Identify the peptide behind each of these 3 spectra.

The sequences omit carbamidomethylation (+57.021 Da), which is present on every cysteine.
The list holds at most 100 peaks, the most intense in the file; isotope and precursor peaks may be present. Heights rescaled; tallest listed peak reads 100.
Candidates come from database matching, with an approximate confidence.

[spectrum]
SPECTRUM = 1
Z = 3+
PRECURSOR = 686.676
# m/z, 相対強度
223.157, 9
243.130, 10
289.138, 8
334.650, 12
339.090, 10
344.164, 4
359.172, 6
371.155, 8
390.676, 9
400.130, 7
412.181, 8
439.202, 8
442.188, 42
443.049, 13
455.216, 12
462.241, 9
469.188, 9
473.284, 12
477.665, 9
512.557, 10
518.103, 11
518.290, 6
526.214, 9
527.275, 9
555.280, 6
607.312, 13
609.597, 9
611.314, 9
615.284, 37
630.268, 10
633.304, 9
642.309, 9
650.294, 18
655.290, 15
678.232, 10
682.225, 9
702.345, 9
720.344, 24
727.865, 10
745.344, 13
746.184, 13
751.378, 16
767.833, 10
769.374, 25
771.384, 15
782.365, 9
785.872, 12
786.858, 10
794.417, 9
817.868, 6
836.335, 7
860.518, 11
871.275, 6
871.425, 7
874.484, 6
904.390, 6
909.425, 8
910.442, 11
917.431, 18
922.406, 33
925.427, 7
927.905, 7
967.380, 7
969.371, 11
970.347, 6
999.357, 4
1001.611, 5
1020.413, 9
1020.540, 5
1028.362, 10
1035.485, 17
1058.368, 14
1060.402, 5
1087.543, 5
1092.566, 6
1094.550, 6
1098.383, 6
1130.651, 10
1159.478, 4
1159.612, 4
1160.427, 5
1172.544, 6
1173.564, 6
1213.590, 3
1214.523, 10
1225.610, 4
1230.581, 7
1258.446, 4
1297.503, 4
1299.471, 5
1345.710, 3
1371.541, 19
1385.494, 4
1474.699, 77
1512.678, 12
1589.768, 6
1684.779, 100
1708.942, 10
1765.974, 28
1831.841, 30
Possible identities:
1. LIFPNPFGHLSDSFSHSR - 0.90
Elemental formula: C95H136N26O26
Monoisotopic mass: 2057.0119 Da
Taxon: Mus musculus
Observed mass: 2057.006 Da
Ions assigned: [(633.304, "y5"), (720.344, "y6"), (922.406, "y8"), (1035.485, "y9"), (1172.544, "y10"), (615.284, "y11++"), (1684.779, "y15"), (1831.841, "y16"), (904.390, "y8-H2O"), (359.172, "int FPN")]

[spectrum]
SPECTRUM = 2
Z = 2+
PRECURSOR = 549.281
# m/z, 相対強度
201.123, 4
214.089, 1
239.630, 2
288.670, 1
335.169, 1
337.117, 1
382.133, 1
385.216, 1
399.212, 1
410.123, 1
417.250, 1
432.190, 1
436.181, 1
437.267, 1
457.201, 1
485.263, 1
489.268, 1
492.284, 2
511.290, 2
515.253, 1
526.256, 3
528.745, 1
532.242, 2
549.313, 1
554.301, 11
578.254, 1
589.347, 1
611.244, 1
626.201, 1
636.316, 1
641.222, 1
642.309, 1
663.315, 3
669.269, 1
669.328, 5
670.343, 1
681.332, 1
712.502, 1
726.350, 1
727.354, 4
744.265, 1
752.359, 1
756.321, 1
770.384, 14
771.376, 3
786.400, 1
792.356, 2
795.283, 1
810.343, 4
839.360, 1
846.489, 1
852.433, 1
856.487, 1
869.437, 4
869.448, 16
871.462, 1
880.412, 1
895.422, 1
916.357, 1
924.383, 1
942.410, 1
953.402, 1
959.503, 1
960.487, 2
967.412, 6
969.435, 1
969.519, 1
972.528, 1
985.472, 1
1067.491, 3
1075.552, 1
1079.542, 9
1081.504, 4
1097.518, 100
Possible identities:
1. EVVTDHELR - 0.98
Elemental formula: C46H76N14O17
Monoisotopic mass: 1096.5513 Da
Taxon: Mus musculus
Observed mass: 1096.547 Da
Ions assigned: [(417.250, "y3"), (554.301, "y4"), (669.328, "y5"), (335.169, "y5++"), (770.384, "y6"), (869.448, "y7"), (681.332, "b6"), (752.359, "y6-H2O"), (852.433, "y7-NH3"), (526.256, "b5-H2O"), (663.315, "b6-H2O"), (792.356, "b7-H2O"), (201.123, "a2"), (382.133, "int DHE")]

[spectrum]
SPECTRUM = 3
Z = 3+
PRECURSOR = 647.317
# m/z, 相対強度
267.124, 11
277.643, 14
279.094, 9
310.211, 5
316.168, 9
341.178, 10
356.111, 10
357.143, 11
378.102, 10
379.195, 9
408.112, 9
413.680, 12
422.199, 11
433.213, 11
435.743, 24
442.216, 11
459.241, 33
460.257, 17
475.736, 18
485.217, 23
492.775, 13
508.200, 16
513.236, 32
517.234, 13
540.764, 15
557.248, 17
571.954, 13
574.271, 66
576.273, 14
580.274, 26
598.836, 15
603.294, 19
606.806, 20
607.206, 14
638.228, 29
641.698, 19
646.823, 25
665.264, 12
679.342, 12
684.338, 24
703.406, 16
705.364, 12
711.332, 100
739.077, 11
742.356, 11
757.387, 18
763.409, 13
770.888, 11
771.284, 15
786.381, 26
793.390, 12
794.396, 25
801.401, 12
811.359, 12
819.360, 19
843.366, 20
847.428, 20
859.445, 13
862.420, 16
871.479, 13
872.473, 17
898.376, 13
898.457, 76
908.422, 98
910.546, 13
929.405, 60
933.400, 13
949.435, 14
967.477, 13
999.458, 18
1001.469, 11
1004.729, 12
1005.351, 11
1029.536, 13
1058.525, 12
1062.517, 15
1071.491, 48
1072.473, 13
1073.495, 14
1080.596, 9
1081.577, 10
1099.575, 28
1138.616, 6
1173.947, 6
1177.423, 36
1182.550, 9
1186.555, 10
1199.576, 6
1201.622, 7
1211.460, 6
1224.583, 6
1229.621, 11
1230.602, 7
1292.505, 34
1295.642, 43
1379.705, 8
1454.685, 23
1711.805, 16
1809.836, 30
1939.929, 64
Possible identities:
1. IDLDRDGIISMHDFHR - 0.99
Elemental formula: C83H130N26O26S
Monoisotopic mass: 1938.9370 Da
Taxon: Mus musculus
Observed mass: 1938.929 Da
Ions assigned: [(459.241, "y3"), (574.271, "y4"), (711.332, "y5"), (929.405, "y7"), (606.806, "y10++"), (742.356, "y12++"), (1711.805, "y14"), (898.457, "b8"), (1229.621, "b11"), (442.216, "y3-NH3"), (557.248, "y4-NH3"), (513.236, "y8-NH3++"), (847.428, "y14-H2O++"), (1809.836, "y15-NH3"), (1201.622, "a11"), (1939.929, "precursor")]

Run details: Organism(s): Mus musculus. Protease: trypsin. The instrument used was timsTOF Pro. Fragments with a clear isotope pattern were recalculated as singly charged ions.